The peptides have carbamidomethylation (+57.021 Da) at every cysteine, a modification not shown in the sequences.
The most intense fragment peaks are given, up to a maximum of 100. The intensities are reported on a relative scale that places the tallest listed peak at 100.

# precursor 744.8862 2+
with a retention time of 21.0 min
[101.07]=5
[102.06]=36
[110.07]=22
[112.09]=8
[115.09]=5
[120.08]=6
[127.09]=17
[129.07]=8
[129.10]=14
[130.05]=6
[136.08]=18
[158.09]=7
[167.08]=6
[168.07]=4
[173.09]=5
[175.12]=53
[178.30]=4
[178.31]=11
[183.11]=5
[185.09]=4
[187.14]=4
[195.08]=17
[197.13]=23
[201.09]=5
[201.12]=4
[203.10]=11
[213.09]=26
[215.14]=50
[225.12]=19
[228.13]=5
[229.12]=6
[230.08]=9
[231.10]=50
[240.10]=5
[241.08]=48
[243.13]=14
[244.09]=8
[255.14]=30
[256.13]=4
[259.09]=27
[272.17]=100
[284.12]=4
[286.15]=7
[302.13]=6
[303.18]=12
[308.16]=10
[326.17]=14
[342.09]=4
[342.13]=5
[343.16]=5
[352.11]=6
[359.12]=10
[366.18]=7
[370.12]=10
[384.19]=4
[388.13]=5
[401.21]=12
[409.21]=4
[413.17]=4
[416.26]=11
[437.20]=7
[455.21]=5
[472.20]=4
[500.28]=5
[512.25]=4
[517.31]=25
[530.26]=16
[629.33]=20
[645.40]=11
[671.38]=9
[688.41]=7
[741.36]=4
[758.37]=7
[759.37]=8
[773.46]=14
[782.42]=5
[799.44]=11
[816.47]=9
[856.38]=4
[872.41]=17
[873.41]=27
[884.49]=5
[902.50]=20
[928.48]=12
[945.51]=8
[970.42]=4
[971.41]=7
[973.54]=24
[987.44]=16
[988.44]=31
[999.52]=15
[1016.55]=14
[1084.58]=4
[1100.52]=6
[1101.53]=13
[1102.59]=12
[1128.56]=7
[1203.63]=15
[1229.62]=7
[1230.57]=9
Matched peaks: 175.12 = y1; 215.14 = a2; 102.06 = a1; 517.31 = y4; 225.12 = b2-H2O; 530.26 = int(EQK[Carbamyl]T); 999.52 = y8-NH3; 243.13 = b2; 326.17 = b3-H2O; 1016.55 = y8; 928.48 = y7-NH3; 303.18 = y2; 401.21 = int(QK[Carbamyl]T); 416.26 = y3; 799.44 = y6-NH3; 816.47 = y6; 671.38 = y5-NH3; 112.09 = imm. R-NH3; 945.51 = y7; 158.09 = y1-NH3; 286.15 = y2-NH3; 1229.62 = y10-NH3; 688.41 = y5; 1128.56 = y9-NH3; 302.13 = int(TEA); 101.07 = imm. Q; 455.21 = b4-H2O; 500.28 = y4-NH3; 284.12 = int(TEA-H2O)
Sequences that fit:
  ELTEAEQK[Carbamyl]TLQR, very likely
Precursor error: -0.1 ppm
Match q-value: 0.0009
From protein: Uncharacterized protein (O3P69_014128, A0AAW0SFY0)
Measured neutral mass: 1487.758 Da
Stretches of unproven order: E1-L2, T3-E4

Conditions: Origin (species): Scylla paramamosain. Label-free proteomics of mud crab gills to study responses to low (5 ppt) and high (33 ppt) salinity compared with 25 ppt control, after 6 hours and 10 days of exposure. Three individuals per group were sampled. Gill proteins extracted with 8 M urea and sonication, cleaned up, separated by SDS-PAGE in five fractions, in-gel trypsin digestion, fractions pooled; C18 nanoLC with 194 min gradient on Orbitrap Fusion Lumos, DDA HCD; MaxQuant LFQ. Digestion enzyme: trypsin. Measured on Orbitrap Fusion Lumos (HCD).